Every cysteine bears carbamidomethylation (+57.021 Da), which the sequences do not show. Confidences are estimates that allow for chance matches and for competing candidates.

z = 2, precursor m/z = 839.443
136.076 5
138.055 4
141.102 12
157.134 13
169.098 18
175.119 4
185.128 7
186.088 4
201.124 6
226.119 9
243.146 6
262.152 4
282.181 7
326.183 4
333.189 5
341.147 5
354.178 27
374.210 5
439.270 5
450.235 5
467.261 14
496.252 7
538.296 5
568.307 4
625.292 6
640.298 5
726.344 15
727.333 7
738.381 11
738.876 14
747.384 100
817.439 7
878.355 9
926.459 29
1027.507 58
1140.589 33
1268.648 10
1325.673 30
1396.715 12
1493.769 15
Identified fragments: 136.076 imm. Y, 141.102 int. PA-CO, 157.134 a2, 169.098 int. PA, 175.119 y1, 185.128 b2, 186.088 int. GQ, 201.124 int. SL, 226.119 int. PAG, 262.152 y2, 282.181 b3, 333.189 y3, 354.178 int. PAGQ, 467.261 int. PAGQL, 496.252 y4, 538.296 b6, 568.307 int. PAGQLT, 625.292 y5, 726.344 y6, 738.381 y14-H2O++, 738.876 y14-NH3++, 747.384 y14++, 926.459 y8, 1027.507 y9, 1140.589 y10, 1268.648 y11, 1325.673 y12, 1396.715 y13, 1493.769 y14
Interpretation: ALPAGQLTSLTEYASR, confident
Formula: C73H120N20O25
Theoretical neutral mass: 1676.8733 Da
Share of listed intensity explained: 89%
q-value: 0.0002
Peptide ends: one end was not made by the enzyme
Order not shown by the fragments: A1-L2, S9-L10

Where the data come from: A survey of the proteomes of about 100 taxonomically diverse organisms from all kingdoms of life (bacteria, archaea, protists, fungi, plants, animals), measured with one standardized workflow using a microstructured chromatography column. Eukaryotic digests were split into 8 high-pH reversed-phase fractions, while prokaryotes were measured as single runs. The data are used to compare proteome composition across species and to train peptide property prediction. Sample details: organism: Gallus gallus; fraction: high-pH fraction 7. Protease: trypsin. Fragmentation by HCD; spectra measured on Q Exactive.